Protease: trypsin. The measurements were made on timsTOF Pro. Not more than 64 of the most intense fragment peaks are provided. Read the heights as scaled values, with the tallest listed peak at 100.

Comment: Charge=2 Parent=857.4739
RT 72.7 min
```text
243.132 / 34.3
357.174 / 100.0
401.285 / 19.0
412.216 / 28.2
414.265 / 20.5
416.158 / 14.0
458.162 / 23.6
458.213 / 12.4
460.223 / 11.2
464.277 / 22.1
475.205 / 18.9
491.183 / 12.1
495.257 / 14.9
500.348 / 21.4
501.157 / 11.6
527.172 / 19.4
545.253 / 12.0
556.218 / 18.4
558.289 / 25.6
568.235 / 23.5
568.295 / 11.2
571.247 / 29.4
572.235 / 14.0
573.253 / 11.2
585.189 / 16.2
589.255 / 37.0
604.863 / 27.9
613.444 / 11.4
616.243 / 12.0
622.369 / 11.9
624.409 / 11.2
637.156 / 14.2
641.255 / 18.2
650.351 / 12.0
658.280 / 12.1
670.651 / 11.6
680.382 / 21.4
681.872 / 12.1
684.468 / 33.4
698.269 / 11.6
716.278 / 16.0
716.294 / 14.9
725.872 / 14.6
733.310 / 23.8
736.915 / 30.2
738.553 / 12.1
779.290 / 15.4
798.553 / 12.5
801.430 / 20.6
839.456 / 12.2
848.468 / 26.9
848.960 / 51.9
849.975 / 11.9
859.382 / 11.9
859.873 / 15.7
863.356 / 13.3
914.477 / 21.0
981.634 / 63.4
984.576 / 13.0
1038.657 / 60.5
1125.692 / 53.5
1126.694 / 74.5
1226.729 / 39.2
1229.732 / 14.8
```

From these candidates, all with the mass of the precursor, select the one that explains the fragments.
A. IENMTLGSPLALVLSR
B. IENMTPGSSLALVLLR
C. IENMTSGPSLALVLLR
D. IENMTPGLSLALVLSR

Option C: IENMTSGPSLALVLLR. Matched b and y ions per candidate: 5 for A, 9 for B, 12 for C and 5 for D.

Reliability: 0.99
Fragment assignments:
mz,ion
243.132,b_2
357.174,b_3
401.285,y_3
500.348,y_4
571.247,b_5-H2O
572.235,b_5-NH3
589.255,b_5
604.863,y_12-H2O^2+
613.444,y_5
658.280,b_6-H2O
684.468,y_6
716.294,b_7-NH3
733.310,b_7
848.468,precursor-H2O^2+
848.960,precursor-NH3^2+
981.634,y_9
1038.657,y_10
1125.692,y_11
1126.694,y_11 iso1
1226.729,y_12